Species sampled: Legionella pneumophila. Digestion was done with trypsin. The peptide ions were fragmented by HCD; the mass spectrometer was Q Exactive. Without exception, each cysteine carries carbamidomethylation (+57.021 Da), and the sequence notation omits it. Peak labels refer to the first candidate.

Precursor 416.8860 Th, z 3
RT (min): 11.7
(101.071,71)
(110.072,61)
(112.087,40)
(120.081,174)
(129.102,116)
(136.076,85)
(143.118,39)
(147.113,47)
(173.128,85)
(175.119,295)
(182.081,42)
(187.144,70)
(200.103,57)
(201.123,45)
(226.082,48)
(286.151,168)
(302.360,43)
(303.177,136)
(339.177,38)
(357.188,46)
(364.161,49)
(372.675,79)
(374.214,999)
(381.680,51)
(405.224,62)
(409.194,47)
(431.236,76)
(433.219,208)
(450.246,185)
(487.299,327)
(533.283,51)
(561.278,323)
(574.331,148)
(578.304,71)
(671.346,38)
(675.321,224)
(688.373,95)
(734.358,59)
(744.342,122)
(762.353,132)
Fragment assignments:
ion	m/z
y1 +R	175.119
y2 +Q	303.177
y3 +A	374.214
y4 +I	487.299
y5 +S	574.331
y6 +N	688.373
b2 +RE	286.151
b3 +F	433.219
b4 +Q	561.278
b5 +N	675.321
b6 +S	762.353
b6(2+)	381.680
y3-17	357.188
y6-17	671.346
b6-18	744.342
b6-18(2+)	372.675
a3	405.224
a4	533.283
a6	734.358
int. SI-28	173.128
int. AQ	200.103
int. SI	201.123
imm(Q)	101.071
imm(R-17)	112.087
imm(F)	120.081
Proposed sequence: REFQNSIAQR, probability 99%
Mods: none | Chemical formula: C52H85N19O17 | Calculated mass: 1247.6371 Da | Error: -0.7 ppm | Cleavages seen: 8 of 9 | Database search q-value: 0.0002 | Precursor neutral mass: 1247.636 Da | Cleavage: one end was not made by the enzyme | Residues whose order the peaks leave open: R1-E2